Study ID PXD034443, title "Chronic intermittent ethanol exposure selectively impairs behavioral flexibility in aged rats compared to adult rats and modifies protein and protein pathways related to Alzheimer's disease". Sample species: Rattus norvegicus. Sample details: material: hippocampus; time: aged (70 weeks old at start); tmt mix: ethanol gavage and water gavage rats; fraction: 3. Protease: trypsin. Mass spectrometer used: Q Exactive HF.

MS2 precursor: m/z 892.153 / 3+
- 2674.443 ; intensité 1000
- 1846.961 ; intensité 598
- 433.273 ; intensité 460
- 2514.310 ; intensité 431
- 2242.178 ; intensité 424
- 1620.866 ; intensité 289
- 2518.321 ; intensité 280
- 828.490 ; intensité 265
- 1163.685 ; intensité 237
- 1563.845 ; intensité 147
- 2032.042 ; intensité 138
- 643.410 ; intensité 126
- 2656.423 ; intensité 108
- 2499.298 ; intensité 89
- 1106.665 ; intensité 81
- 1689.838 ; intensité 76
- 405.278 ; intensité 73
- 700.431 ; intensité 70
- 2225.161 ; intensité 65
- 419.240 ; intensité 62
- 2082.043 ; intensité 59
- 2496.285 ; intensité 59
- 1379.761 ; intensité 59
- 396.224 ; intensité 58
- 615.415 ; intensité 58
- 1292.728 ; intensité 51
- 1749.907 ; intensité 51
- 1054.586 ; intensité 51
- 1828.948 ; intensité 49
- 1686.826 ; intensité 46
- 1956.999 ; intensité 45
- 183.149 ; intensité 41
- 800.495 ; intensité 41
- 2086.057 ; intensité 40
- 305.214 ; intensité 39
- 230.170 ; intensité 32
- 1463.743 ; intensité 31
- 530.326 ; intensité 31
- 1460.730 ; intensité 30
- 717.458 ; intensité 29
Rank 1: [TMTpro]-QPIGQPEGPSSEGPGTK[TMTpro]PFR [0.99]
Monoisotopic mass: 2673.4372 Da; Matched intensity: 77%; Protein: Similar to RalBP1 associated Eps domain containing protein 2 (RalBP1-interacting protein 2) (Predicted) (Reps2, A6K2P2); Location: 218-237; Organism: Rattus norvegicus; Order not fixed by the main ion series: P9-S10, P14-K17, P18-R20
Peak annotations:
whole tag 305.214
int(PIGQ) 396.224
a(1) 405.278
y(3) 419.240
b(1) 433.273
b(2) 530.326
a(3) 615.415
b(3) 643.410
b(4) 700.431
a(5) 800.495
b(5) 828.490
b(7) 1054.586
y(7) 1106.665
y(8) 1163.685
y(9) 1292.728
y(10) 1379.761
y(12) 1563.845
y(13) 1620.866
y(14) 1749.907
y(15)-H2O 1828.948
y(15) 1846.961
y(16)-H2O 1956.999
y(17) 2032.042
y(19)-NH3 2225.161
y(19) 2242.178
precursor 2674.443